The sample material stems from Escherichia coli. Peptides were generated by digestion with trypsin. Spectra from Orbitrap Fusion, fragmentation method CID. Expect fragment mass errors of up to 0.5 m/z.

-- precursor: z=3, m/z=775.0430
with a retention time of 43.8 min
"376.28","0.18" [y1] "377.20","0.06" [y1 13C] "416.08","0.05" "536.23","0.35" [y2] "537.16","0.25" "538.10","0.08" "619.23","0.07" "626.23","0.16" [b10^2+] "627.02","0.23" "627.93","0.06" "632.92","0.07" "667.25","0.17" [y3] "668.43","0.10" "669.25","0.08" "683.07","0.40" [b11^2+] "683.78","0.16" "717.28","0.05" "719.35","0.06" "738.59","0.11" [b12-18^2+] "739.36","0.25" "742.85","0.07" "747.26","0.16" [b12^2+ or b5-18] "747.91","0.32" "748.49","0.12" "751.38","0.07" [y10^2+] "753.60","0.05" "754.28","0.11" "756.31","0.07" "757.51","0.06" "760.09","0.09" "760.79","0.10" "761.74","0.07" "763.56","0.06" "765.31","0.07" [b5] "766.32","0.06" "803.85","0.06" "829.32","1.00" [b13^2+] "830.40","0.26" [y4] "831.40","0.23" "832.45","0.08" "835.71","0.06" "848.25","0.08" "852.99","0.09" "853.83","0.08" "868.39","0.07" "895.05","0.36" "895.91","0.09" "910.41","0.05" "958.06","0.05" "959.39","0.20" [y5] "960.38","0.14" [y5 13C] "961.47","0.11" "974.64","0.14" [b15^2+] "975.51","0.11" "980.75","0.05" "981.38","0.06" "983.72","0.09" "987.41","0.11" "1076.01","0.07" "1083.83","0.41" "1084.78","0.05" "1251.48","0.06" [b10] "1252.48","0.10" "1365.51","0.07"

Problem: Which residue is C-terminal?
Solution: Lysine (K)

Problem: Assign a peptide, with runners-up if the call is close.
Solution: {"(+229.16)-GSDYIGDQDAIEYMC(+57.02)K(+229.16)": "99%"}

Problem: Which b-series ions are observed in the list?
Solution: b5, b10, b11, b13 and b15.

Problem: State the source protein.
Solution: Succinate dehydrogenase flavoprotein subunit (sdhA, P0AC43), residues 75 to 90.

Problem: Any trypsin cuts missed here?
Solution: Count: 0.